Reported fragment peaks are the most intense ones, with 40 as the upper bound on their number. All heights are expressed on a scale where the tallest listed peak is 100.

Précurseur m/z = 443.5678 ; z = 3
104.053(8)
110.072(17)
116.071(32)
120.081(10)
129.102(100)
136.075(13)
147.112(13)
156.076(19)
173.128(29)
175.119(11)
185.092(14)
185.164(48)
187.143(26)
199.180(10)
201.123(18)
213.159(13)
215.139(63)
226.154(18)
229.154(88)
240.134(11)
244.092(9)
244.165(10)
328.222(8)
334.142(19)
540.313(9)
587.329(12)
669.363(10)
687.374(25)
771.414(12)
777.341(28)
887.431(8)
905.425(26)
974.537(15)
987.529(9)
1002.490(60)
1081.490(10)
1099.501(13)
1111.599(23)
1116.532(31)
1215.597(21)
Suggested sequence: IVNPKGEEKPSM
Posterior probability: 0.99
Molecular formula: C57H97N15O19S
Theoretical neutral mass: 1327.6806 Da
Error: +0.7 ppm
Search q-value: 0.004
Measured neutral mass: 1327.682 Da
Peak annotations:
104.053(8) (imm. M)
110.072(17) (n/a)
116.071(32) (n/a)
120.081(10) (n/a)
129.102(100) (n/a)
136.075(13) (n/a)
147.112(13) (n/a)
156.076(19) (n/a)
173.128(29) (n/a)
175.119(11) (n/a)
185.092(14) (n/a)
185.164(48) (a2)
187.143(26) (n/a)
199.180(10) (n/a)
201.123(18) (n/a)
213.159(13) (b2)
215.139(63) (n/a)
226.154(18) (n/a)
229.154(88) (n/a)
240.134(11) (n/a)
244.092(9) (n/a)
244.165(10) (n/a)
328.222(8) (n/a)
334.142(19) (y3)
540.313(9) (n/a)
587.329(12) (n/a)
669.363(10) (n/a)
687.374(25) (n/a)
771.414(12) (n/a)
777.341(28) (y7)
887.431(8) (y8-18)
905.425(26) (n/a)
974.537(15) (n/a)
987.529(9) (n/a)
1002.490(60) (y9)
1081.490(10) (n/a)
1099.501(13) (y10-17)
1111.599(23) (n/a)
1116.532(31) (y10)
1215.597(21) (y11)

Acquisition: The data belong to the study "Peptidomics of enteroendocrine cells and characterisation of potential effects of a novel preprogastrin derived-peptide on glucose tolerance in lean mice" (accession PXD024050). The sample was obtained from Mus musculus. The peptides were analyzed without enzymatic digestion. Which instrument? Q Exactive.